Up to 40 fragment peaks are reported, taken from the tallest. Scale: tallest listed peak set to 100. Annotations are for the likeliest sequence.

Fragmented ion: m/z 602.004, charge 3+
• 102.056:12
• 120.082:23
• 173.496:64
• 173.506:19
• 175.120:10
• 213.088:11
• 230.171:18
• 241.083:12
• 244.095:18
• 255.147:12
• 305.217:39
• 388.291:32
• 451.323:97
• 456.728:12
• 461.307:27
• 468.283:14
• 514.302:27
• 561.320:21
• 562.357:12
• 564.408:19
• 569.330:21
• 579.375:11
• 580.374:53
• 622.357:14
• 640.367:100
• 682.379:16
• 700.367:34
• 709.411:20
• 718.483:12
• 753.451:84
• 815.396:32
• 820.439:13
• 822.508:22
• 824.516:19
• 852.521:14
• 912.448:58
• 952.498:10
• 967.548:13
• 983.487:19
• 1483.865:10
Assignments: imm E at 102.056, internal DQ at 244.095, cleaved tag at 305.217, y(1) at 451.323, b(1) at 468.283, y(2)-H2O at 562.357, b(2) at 569.330, b(3)-H2O at 622.357, b(3) at 640.367, y(3) at 709.411, b(4) at 753.451, y(4)-NH3 at 820.439, b(5) at 852.521, y(5) at 952.498, b(6) at 967.548
Plausible peptides:
1) (+304.21)-YTALVDQEEK(+304.21) (high)
Mods: a TMTpro tag on the N-terminus and a TMTpro tag on K10
Intensity explained: 45%
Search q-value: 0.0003

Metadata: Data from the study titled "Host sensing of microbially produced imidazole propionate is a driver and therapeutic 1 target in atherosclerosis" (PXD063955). This one is from Mus musculus. Enzyme: trypsin. Instrument: Orbitrap Fusion (fragmentation by HCD).